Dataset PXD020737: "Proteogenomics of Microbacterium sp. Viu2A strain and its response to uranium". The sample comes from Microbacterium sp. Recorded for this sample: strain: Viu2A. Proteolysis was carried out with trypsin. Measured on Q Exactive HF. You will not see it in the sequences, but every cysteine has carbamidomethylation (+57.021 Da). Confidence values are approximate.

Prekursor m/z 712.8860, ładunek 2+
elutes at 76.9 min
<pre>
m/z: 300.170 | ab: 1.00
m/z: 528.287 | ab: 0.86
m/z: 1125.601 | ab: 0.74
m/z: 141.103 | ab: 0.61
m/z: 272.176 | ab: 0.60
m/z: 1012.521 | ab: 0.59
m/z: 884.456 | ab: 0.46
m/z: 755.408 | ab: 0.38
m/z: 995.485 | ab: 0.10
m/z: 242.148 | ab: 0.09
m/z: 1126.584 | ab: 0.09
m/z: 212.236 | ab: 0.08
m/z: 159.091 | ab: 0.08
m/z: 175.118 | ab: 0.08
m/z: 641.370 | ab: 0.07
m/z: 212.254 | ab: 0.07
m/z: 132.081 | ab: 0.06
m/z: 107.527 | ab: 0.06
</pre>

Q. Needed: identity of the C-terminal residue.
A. Residue: arginine (R).

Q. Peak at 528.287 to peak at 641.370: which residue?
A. A difference of 113.083 is observed; it matches leucine or isoleucine (L/I), residue mass 113.084.

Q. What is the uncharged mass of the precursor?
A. Mass (neutral) 1423.757 Da, computed as (m/z − 1.00728) × 2.

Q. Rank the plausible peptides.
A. IWIQENLPGAGAR
Probability correct: 99%

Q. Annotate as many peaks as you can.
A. y1 = 175.118, y6 = 528.287, y7 = 641.370, y8 = 755.408, y9 = 884.456, y10 = 1012.521, y11 = 1125.601, b2 = 300.170, y10-NH3 = 995.485, a2 = 272.176, int. IQ = 242.148, imm(W) = 159.091

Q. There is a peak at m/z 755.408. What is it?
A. The ion observed at m/z 755.408 is y8. It represents the last 8 residues (NLPGAGAR), charge 1+.